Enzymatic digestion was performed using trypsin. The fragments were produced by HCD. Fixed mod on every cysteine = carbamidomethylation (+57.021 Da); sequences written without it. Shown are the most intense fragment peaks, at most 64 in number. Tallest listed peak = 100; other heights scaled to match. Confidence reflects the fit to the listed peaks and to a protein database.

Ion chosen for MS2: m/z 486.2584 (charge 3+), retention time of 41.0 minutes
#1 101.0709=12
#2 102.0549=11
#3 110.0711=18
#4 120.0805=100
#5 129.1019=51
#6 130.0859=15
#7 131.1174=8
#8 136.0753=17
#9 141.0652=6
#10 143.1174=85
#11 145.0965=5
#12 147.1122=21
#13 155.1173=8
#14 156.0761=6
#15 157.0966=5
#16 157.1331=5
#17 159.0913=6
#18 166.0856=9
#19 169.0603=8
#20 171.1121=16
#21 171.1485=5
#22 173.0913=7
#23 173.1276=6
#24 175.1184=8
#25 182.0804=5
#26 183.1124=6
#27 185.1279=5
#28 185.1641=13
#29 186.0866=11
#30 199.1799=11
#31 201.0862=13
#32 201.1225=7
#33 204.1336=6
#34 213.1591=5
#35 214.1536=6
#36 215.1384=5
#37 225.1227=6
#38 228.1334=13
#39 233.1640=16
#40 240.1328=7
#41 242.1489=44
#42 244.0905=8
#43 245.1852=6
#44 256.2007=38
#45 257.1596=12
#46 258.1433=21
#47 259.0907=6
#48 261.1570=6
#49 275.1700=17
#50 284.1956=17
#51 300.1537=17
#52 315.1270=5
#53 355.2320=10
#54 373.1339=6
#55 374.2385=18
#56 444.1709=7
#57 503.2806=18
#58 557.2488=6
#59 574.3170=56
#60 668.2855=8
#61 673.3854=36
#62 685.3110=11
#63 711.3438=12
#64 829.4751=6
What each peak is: 101.0709 imm(Q), 102.0549 imm(E), 129.1019 y1-H2O, 130.0859 y1-NH3, 147.1122 y1, 169.0603 b2-NH3, 186.0866 b2, 228.1334 AGV internal, 242.1489 LAG internal, 257.1596 y2-H2O, 258.1433 y2-NH3, 275.1700 y2, 300.1537 VAE internal, 315.1270 b3, 373.1339 NEE internal, 374.2385 y3, 444.1709 b4, 503.2806 y4, 557.2488 b5, 574.3170 y5, 668.2855 b7-NH3, 673.3854 y6, 685.3110 b7, 829.4751 y8
Likeliest peptide: ANEELAGVVAEVQK (prob. 99%)
Molecular formula: C62H105N17O23
Mass error: -2.4 ppm
Backbone bonds with an ion: 12 of 13
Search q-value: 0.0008
Precursor neutral mass: 1455.753 Da
Order not shown by the fragments: A1-N2